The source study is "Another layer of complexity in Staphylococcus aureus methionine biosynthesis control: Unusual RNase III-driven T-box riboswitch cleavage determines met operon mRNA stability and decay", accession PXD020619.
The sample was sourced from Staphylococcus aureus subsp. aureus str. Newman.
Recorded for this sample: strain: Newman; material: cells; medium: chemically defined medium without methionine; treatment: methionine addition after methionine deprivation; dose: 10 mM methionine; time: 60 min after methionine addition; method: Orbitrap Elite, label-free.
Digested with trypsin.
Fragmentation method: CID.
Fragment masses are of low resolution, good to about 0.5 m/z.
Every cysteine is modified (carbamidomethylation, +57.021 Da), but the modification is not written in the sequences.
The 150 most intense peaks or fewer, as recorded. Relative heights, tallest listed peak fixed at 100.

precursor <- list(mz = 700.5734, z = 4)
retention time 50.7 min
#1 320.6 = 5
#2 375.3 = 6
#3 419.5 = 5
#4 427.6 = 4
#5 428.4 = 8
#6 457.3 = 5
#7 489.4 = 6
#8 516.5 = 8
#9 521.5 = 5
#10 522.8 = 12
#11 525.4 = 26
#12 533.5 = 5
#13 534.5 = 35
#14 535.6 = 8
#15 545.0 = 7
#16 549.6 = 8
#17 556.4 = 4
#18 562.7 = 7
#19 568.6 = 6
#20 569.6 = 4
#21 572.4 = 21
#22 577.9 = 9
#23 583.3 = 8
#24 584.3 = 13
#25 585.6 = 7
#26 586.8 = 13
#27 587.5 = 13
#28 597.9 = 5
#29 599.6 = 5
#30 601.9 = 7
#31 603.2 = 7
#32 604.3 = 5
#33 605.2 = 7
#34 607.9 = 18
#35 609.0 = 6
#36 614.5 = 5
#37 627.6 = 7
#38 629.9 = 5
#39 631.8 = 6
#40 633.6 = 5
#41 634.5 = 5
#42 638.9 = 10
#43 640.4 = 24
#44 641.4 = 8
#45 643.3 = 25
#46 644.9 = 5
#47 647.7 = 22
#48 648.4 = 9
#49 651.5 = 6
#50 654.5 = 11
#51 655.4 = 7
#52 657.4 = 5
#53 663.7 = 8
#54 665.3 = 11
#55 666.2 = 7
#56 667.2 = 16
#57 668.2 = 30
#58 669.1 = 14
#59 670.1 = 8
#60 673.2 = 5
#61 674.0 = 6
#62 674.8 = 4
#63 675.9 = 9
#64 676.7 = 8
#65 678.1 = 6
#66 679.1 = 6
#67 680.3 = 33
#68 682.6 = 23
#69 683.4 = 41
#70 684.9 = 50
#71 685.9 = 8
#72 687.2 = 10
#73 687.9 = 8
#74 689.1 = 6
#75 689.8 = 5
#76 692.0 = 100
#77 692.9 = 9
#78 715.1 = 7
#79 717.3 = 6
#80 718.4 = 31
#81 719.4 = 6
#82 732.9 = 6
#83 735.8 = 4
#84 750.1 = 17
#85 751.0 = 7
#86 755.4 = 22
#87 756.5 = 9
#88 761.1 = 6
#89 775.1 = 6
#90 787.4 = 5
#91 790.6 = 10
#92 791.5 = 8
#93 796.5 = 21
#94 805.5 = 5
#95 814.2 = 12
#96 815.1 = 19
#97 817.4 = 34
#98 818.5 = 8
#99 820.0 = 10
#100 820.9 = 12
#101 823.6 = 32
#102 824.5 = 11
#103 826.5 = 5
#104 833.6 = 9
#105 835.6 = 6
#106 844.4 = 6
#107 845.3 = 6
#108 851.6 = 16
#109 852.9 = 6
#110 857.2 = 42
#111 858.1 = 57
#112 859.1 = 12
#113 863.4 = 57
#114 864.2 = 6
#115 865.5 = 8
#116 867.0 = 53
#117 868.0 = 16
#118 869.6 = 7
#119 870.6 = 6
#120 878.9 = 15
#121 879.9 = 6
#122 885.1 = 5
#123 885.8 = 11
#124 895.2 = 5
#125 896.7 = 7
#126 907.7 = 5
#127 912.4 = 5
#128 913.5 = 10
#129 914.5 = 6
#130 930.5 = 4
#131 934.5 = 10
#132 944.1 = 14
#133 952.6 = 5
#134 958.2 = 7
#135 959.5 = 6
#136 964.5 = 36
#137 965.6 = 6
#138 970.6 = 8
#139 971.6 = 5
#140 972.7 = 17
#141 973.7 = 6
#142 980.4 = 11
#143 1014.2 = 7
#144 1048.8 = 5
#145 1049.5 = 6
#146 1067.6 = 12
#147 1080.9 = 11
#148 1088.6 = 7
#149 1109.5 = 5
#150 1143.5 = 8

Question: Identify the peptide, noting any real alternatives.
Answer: LVEAHDIEHQYYM(ox)SPGGTDGGEIHK
Probability: 99%

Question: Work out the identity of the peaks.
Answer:
583.3 y5
640.4 y6 +G
755.4 y7 +D
913.5 y9 +GT
970.6 y10 +G
1067.6 y11 +P
534.5 y11++
577.9 y12++ +S
863.4 y23+++
665.3 b6
522.8 b9++ +IEH
586.8 b10++ +Q
668.2 b11++ +Y
750.1 b12++ +Y
823.6 b13++ +M(ox)
867.0 b14++ +S
944.1 b16++ +PG
972.7 b17++ +G
858.1 b14-H2O++
641.4 y6 isotope
756.5 y7 isotope
914.5 y9 isotope
971.6 y10 isotope